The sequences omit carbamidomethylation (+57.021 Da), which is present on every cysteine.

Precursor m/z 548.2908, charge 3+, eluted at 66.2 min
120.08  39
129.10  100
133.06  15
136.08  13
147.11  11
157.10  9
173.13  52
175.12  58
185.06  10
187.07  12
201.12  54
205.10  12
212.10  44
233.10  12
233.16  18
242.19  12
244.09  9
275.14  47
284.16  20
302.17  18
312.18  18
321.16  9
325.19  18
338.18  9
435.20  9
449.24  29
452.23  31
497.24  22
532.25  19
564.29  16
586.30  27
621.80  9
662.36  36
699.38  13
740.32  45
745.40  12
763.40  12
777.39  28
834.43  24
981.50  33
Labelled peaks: y(1)+ = 175.12 | y(2)+ = 338.18 | y(3)+ = 452.23 | y(4)++ = 275.14 | y(5)+ = 662.36 | y(6)+ = 777.39 | b(2)+ = 242.19 | b(10)+ = 981.50 | y(2)-NH3+ = 321.16 | y(3)-NH3+ = 435.20 | y(4)-NH3+ = 532.25 | internal-N[Deamidated]GA = 244.09 | internal-PNL = 325.19 | internal-PNLGN[Deamidated] = 497.24 | immonium Y = 136.08
What it could be:
1. LKPNLGN[Deamidated]GADLPNYR: 0.75
2. LKPN[Deamidated]LGNGADLPNYR: 0.15
Protein: Nuclear migration protein nudC (Nudc, O35685)
Protein positions: 160-174
Protein's organism: Mus musculus

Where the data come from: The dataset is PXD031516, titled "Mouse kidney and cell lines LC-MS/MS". Sample: Mus musculus. Sample details: genotype: wild type. The protease here was trypsin. Fragmentation by HCD.